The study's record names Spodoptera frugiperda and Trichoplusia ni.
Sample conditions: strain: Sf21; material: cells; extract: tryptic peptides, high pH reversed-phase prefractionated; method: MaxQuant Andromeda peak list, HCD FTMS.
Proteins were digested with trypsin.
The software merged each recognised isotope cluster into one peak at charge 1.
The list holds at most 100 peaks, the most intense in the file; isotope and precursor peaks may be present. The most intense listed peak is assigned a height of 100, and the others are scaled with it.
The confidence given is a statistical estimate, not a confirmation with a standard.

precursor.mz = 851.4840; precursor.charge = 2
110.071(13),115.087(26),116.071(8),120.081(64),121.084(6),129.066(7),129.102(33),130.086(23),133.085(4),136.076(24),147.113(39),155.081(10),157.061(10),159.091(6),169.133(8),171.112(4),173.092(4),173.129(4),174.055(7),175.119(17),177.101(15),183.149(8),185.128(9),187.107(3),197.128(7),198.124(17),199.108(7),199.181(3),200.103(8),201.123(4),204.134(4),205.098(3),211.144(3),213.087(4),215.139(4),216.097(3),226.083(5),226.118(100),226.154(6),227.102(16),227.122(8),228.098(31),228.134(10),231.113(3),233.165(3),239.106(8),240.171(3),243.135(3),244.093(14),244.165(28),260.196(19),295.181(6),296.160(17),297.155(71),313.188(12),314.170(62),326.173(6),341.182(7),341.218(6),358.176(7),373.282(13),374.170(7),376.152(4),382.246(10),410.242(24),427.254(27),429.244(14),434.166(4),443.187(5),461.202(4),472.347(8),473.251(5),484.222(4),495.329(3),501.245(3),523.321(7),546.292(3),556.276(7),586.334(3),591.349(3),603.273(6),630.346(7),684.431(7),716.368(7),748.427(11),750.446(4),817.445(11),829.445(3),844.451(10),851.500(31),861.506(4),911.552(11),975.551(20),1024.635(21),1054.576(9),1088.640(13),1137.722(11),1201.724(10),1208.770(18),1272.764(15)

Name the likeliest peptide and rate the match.
GFPQALLNLM[Oxidation]EVLLK - 99%

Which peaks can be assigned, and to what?
147.113 = y1; 260.196 = y2; 373.282 = y3; 472.347 = y4; 748.427 = y6; 861.506 = y7; 975.551 = y8; 1088.640 = y9; 1201.724 = y10; 1272.764 = y11; 205.098 = b2; 501.245 = b5; 129.102 = y1-H2O; 130.086 = y1-NH3; 684.431 = y6-CH4SO; 911.552 = y8-CH4SO; 1024.635 = y9-CH4SO; 1137.722 = y10-CH4SO; 484.222 = b5-NH3; 177.101 = a2; 473.251 = a5; 297.155 = int PQA; 313.188 = int QAL; 341.218 = int LLN; 376.152 = int M[Oxidation]EV; 410.242 = int PQAL; 523.321 = int PQALL; 120.081 = imm(F); 121.084 = imm(F) M+1

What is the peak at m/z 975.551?
The signal at m/z 975.551 is annotated y8: the last 8 residues (NLMEVLLK), charge 1+.